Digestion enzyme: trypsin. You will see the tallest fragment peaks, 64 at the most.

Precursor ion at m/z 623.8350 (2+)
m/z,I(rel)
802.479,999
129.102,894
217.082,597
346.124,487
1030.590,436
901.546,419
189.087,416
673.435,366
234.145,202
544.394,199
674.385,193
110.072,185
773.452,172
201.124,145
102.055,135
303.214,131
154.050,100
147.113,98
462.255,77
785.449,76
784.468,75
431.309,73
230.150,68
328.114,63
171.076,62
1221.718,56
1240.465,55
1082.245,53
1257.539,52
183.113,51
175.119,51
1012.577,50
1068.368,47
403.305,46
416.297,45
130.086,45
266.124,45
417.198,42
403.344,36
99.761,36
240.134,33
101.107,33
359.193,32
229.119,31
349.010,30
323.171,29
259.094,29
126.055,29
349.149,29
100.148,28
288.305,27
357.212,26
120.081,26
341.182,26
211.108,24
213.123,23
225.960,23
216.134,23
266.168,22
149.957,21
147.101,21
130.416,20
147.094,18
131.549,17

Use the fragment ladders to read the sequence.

The neutral mass is 1245.655 Da for the 2+ precursor at m/z 623.8350.

Starting from water plus a proton (19.018), the y series reads from the C-terminus:
y1 147.113: +128.095 = K
y2 303.214: +156.101 = R
y3 431.309: +128.095 = K
y4 544.394: +113.085 = L/I
y5 673.435: +129.041 = E
y6 802.479: +129.044 = E
y7 901.546: +99.067 = V
y8 1030.590: +129.044 = E
Final y -> MH+: 216.07 = maybe D + T, or E + S; order not shown

Reading the b ions from the N-terminus, with a proton (1.007) as the start:
b2 217.082: +216.075 = maybe D + T, or E + S; order not shown
b3 346.124: +129.042 = E

Putting the steps together: {216.075}EVEELKRK. This is not a full sequence. Read L as L or I.

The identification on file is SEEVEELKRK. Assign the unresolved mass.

- SE: calculated 216.075, observed 216.075
Its calculated mass is 1245.656 Da, and the precursor gives 1245.655.

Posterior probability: 0.99
Marked peaks: y1 147.11, y2 303.21, y3 431.31, y4 544.39, y5 673.44, y6 802.48, y7 901.55, y8 1030.59, b2 217.08, b3 346.12, y1-H2O 129.10, y1-NH3 130.09, y6-H2O 784.47, y6-NH3 785.45, y8-H2O 1012.58, b3-H2O 328.11, a2 189.09, internal EV-CO 201.12, internal EV-H2O 211.11, internal EV 229.12, internal EE 259.09, K immonium 101.11, E immonium 102.06